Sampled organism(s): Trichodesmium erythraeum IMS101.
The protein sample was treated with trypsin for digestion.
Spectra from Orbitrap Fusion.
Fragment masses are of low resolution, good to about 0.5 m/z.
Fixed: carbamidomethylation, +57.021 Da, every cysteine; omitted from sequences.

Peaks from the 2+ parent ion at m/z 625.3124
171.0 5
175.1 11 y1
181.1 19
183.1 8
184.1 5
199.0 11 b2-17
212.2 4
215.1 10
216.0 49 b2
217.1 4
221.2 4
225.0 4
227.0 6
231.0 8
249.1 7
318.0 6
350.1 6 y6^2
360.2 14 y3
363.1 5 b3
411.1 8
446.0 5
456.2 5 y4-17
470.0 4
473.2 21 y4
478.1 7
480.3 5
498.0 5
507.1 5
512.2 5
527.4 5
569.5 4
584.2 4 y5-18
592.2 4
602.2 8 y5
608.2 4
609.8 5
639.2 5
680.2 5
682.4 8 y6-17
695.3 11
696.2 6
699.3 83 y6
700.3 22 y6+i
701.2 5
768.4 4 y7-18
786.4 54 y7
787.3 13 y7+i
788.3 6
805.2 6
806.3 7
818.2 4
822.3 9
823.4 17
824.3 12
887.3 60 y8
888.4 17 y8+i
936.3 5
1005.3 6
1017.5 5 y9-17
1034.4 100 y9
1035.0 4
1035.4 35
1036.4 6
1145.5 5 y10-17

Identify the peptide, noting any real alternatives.
1. SQFTSPEIGQR, near certain, 99%

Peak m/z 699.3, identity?
The peak at m/z 699.3 is y6: the last 6 residues (PEIGQR), charge 1+.

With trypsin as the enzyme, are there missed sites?
No missed cleavages.